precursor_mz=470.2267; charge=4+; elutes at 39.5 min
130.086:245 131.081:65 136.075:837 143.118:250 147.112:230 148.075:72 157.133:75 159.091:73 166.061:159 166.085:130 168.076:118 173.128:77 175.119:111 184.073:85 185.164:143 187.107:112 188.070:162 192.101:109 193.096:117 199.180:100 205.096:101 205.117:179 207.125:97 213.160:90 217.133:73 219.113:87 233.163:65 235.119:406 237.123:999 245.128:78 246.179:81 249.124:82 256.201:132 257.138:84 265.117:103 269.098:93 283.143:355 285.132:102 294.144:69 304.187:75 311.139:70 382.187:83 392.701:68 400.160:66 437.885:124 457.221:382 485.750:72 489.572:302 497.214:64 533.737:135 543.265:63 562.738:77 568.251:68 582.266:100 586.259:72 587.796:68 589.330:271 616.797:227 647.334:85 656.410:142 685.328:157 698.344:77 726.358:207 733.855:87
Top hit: TYFPHFDVSHGSAQ[+0.9840]VKG - 45%; or none of these - 55%
Assignments: {"237.12": "a2", "136.08": "immonium Y", "457.22": "y13 3+", "489.57": "y14 3+", "616.80": "y12 2+", "685.33": "y13 2+", "187.11": "y2-NH3", "265.12": "b2", "733.86": "y14 2+", "647.33": "y7", "382.19": "int FPH", "485.75": "y10 2+", "392.70": "y8 2+", "400.16": "int HFD", "497.21": "int PHFD", "543.27": "y11 2+"}

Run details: The digest was prepared with trypsin. Fragmented by HCD.